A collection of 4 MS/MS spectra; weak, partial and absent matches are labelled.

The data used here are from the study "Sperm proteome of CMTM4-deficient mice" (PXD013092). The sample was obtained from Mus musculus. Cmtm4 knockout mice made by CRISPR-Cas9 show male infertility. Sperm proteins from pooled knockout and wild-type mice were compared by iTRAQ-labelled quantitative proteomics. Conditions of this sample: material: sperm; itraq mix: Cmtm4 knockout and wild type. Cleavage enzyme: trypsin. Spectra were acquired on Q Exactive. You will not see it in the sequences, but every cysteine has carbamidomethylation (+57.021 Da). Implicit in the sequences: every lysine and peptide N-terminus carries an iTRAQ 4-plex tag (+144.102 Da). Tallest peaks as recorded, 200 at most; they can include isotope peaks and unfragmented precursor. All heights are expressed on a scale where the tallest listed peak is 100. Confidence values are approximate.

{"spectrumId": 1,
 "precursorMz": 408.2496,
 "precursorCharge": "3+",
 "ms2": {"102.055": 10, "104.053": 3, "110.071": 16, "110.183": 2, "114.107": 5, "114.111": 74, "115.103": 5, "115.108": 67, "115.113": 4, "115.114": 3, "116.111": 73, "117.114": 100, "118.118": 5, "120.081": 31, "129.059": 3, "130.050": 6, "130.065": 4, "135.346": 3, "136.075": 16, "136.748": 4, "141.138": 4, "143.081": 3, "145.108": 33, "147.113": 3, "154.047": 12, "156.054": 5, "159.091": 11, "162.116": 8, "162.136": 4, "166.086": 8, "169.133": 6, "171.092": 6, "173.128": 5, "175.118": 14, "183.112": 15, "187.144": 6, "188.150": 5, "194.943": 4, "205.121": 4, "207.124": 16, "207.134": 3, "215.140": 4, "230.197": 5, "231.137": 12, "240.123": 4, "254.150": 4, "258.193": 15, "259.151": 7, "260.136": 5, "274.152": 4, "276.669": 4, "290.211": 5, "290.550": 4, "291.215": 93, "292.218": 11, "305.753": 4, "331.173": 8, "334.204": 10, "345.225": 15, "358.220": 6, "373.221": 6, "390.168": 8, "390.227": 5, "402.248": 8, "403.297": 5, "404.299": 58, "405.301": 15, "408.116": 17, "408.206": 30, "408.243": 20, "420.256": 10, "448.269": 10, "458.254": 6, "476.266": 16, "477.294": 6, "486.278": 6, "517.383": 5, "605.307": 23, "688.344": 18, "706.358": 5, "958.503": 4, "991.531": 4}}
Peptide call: ISMETLLK 0.98
Modifications: only the fixed ones
Error: +1.9 ppm
Cleavages seen: 7 of 7
Assigned peaks:
reporter	117.114
y1	291.215
reporter	114.111
reporter	116.111
reporter	115.108
y2	404.299
whole tag	145.108
b4	605.307
b5-H2O	688.344
b3	476.266
b1	258.193
b2	345.225
y2 isotope	405.301
y1 isotope	292.218
immonium E	102.055
a3	448.269
precursor-H2O³⁺	402.248
internal TL-CO	187.144
b3-H2O	458.254
a1	230.197
reporter	114.107
b5	706.358
y3	517.383
reporter	115.103
reporter isotope	118.118
internal TL	215.140
reporter	115.113
reporter	115.114
immonium M	104.053

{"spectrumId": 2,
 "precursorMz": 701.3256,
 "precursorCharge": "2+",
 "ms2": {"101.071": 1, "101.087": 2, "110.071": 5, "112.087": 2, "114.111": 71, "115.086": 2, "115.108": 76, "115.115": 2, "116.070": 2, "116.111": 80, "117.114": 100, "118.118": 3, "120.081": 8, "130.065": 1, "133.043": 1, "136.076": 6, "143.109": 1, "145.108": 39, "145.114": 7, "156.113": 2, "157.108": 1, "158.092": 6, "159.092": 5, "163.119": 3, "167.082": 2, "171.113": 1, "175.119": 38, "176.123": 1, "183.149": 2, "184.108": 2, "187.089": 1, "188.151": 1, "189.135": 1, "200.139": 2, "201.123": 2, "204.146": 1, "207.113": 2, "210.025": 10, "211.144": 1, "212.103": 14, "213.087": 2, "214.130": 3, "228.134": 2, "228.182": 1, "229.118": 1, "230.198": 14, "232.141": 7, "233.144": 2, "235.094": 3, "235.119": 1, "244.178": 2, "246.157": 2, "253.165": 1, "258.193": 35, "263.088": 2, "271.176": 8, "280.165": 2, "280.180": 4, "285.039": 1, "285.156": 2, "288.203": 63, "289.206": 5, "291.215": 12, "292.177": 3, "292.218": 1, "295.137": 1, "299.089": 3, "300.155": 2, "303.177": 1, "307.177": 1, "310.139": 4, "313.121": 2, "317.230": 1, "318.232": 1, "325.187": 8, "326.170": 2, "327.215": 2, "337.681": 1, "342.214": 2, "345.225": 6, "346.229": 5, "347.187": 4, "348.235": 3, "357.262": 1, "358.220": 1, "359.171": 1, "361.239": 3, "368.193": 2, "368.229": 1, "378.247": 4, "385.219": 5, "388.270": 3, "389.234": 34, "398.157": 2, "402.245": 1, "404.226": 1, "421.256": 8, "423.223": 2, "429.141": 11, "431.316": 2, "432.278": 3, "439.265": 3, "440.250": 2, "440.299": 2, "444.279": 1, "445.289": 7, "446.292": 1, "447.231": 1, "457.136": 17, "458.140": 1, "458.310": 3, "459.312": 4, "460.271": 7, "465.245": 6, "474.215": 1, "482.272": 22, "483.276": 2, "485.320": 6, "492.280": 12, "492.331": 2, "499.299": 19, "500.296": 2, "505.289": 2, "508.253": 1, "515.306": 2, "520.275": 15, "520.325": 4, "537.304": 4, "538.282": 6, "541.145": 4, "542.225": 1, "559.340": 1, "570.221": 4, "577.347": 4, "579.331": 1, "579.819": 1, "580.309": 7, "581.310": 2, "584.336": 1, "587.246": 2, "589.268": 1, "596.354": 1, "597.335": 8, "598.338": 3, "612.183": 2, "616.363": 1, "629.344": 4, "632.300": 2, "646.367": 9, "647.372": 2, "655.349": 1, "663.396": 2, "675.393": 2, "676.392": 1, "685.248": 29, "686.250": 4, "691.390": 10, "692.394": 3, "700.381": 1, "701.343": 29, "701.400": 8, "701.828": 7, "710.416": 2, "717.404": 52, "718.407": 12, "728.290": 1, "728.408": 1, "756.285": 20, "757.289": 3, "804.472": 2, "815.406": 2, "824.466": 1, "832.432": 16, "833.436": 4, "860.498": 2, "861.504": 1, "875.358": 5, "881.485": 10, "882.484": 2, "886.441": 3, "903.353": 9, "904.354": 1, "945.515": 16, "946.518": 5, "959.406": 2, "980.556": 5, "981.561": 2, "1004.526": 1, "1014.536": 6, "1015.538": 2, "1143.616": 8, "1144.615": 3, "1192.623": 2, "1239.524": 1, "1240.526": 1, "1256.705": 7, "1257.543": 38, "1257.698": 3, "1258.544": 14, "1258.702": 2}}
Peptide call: no reliable match

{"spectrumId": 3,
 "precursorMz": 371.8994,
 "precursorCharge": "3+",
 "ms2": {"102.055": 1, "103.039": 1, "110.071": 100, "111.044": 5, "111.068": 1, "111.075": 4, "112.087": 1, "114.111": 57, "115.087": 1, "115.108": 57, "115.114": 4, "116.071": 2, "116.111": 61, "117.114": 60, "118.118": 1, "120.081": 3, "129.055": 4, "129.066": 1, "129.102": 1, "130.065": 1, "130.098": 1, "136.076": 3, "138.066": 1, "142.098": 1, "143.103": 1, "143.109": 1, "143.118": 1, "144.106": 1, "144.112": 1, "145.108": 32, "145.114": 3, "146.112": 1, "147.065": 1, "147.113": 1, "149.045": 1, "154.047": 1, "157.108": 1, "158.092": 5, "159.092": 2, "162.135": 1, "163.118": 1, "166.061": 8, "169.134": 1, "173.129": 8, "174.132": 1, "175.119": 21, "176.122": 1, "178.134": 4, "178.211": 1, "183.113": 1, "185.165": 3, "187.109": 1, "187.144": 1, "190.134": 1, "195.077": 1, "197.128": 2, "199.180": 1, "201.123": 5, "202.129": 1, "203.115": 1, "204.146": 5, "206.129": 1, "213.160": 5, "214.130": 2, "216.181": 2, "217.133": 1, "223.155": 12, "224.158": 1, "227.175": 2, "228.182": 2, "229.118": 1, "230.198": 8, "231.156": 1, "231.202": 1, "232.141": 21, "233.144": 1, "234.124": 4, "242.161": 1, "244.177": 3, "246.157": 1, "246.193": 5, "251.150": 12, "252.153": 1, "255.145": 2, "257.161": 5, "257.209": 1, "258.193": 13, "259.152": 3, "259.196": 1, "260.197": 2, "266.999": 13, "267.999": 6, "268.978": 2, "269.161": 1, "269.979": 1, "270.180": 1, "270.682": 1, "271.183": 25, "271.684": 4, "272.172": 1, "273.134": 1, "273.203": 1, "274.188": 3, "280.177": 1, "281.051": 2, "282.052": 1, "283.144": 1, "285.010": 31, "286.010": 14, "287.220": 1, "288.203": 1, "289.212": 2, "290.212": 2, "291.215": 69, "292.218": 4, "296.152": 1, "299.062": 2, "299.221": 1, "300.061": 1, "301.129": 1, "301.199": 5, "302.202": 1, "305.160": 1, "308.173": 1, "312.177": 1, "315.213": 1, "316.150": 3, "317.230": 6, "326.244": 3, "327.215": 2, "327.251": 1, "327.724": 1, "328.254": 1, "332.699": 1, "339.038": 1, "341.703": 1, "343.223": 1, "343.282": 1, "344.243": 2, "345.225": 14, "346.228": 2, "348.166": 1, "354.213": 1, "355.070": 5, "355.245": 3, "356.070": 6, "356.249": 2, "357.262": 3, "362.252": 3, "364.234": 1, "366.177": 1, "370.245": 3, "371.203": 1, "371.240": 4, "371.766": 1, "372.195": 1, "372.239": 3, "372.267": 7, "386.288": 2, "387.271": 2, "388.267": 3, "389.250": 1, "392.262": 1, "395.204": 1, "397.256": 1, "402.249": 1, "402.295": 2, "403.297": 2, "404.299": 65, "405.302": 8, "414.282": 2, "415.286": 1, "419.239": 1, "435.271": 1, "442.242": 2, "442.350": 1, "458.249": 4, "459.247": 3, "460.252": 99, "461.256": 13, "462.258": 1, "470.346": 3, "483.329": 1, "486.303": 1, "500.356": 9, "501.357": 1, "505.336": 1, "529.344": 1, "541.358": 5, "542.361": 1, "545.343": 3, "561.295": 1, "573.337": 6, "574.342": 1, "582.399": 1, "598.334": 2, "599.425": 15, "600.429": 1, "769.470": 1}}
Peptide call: SIDIHLK 0.85
Modifications: only the fixed ones
Error: -3.0 ppm
Cleavages seen: 6 of 6
Assigned peaks:
immonium H	110.071
b3	460.252
y1	291.215
y2	404.299
reporter	116.111
reporter	117.114
reporter	114.111
reporter	115.108
whole tag	145.108
y3²⁺	271.183
b1	232.141
b2	345.225
b3 isotope	461.256
internal IH-CO	223.155
internal IH	251.150
y2 isotope	405.302
b4	573.337
a2	317.230
a1	204.146
y3	541.358
y5³⁺	257.161
internal ID-CO	201.123
y1 isotope	292.218
reporter	115.114
immonium H isotope	111.075
y3²⁺ isotope	271.684
a4	545.343
y1-NH3	274.188
b2-H2O	327.215
b2 isotope	346.228
y2-NH3	387.271
y2-H2O	386.288
b3-H2O	442.242
internal DIH	366.177
b4 isotope	574.342
b3 2nd isotope	462.258
reporter isotope	118.118
b1 isotope	233.144
y4²⁺	327.724
y1-H2O	273.203
internal IH-CO isotope	224.158
y3 isotope	542.361
whole tag isotope	146.112
internal IH isotope	252.153
internal IHL	364.234
y5	769.470
internal ID	229.118

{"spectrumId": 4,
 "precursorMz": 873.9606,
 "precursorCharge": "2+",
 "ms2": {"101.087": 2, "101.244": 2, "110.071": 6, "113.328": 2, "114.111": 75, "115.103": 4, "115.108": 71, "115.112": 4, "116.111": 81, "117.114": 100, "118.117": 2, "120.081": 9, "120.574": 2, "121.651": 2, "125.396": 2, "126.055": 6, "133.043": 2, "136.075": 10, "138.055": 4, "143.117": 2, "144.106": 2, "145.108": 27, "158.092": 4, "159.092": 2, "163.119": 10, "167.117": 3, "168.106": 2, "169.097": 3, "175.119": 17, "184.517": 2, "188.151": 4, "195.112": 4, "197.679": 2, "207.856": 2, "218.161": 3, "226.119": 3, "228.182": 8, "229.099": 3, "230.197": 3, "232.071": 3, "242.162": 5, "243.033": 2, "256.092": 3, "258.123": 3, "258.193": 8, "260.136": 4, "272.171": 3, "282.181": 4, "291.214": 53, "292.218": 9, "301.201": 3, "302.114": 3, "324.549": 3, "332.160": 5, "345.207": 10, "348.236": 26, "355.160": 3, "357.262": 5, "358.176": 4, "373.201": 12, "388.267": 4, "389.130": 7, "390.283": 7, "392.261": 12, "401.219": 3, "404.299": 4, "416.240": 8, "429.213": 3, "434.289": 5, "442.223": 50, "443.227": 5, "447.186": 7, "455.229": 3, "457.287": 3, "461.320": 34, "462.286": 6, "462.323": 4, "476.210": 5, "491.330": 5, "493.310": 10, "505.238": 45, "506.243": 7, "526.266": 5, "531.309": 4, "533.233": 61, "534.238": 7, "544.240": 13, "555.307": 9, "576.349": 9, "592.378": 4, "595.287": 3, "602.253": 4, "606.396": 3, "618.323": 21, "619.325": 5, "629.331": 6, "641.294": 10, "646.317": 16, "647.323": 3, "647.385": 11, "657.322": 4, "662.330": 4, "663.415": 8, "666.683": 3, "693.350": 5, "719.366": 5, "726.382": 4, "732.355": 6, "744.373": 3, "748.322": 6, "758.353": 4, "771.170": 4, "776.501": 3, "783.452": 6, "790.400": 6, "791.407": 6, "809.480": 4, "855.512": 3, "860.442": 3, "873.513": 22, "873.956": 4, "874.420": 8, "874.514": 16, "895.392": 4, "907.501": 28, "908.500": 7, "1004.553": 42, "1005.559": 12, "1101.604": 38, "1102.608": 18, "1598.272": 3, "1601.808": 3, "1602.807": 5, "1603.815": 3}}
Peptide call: unidentified